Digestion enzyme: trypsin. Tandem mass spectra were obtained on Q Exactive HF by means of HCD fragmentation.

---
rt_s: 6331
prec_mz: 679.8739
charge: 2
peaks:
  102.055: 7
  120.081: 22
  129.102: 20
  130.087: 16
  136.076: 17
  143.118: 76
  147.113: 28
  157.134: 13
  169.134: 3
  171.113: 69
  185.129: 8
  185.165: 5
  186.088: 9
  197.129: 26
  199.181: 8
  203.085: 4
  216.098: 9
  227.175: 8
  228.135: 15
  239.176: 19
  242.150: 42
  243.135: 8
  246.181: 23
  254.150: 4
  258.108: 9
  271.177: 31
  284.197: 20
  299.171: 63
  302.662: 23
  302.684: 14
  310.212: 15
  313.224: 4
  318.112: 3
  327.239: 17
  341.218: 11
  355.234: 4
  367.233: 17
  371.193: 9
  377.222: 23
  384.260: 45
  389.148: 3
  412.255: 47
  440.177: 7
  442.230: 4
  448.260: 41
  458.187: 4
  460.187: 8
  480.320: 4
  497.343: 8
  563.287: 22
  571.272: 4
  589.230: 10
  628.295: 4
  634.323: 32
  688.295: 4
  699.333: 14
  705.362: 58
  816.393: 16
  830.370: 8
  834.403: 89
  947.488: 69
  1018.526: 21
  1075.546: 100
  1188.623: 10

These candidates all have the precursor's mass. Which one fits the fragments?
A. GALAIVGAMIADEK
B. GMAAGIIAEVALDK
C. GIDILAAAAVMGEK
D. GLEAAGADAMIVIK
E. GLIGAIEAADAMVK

E: GLIGAIEAADAMVK. Matched b and y ions: 3 for A, 1 for B, 6 for C, 5 for D and 16 for E.

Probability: 0.99
What each peak is:
m/z 1075.546: y(11)
m/z 834.403: y(8)
m/z 143.118: a(2)
m/z 171.113: b(2)
m/z 947.488: y(9)
m/z 705.362: y(7)
m/z 412.255: b(5)
m/z 384.260: a(5)
m/z 242.150: internal-IGA
m/z 448.260: y(4)
m/z 634.323: y(6)
m/z 147.113: y(1)
m/z 377.222: y(3)
m/z 246.181: y(2)
m/z 563.287: y(5)
m/z 1018.526: y(10)
m/z 284.197: b(3)
m/z 129.102: y(1)-H2O
m/z 130.087: y(1)-NH3
m/z 816.393: y(8)-H2O
m/z 157.134: internal-AI-CO
m/z 341.218: b(4)
m/z 1188.623: y(12)
m/z 371.193: internal-GAIE
m/z 258.108: internal-AAD
m/z 227.175: internal-LI
m/z 243.135: internal-IE
m/z 185.129: internal-AI
m/z 199.181: internal-LI-CO
m/z 102.055: immonium E
m/z 203.085: internal-AM
m/z 355.234: internal-LIGA
m/z 313.224: a(4)
m/z 389.148: internal-ADAM
m/z 318.112: internal-DAM